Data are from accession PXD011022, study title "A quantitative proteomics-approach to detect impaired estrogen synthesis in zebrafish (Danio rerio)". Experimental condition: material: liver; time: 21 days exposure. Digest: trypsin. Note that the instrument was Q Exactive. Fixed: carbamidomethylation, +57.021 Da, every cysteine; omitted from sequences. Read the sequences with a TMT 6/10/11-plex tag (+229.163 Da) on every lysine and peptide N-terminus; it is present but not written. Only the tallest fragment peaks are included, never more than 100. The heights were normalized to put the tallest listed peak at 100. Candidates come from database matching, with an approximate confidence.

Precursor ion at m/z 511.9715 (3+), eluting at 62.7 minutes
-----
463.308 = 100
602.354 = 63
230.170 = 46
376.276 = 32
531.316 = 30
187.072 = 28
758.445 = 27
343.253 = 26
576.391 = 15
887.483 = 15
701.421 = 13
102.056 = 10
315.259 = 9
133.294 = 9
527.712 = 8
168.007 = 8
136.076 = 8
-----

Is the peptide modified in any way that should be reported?
No, nothing to report.

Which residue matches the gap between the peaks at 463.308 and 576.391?
The interval measures 113.083 and matches leucine or isoleucine (L/I), residue mass 113.084.

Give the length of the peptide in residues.
11 residues.

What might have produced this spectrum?
IMGAVGEAISK
Probability: 0.99

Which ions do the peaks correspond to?
463.308 y2, 602.354 b4, 230.170 whole tag, 376.276 y1, 531.316 b3, 187.072 internal GE, 758.445 b6, 343.253 b1, 576.391 y3, 887.483 b7, 701.421 b5, 102.056 E immonium, 315.259 a1

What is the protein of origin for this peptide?
Hemoglobin subunit alpha (hbaa1, Q90487), residues 64 to 74; it is shared, with other genes numbering 1.

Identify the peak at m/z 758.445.
Assignment for m/z 758.445: b6, i.e. the first 6 residues (IMGAVG), charge 1+.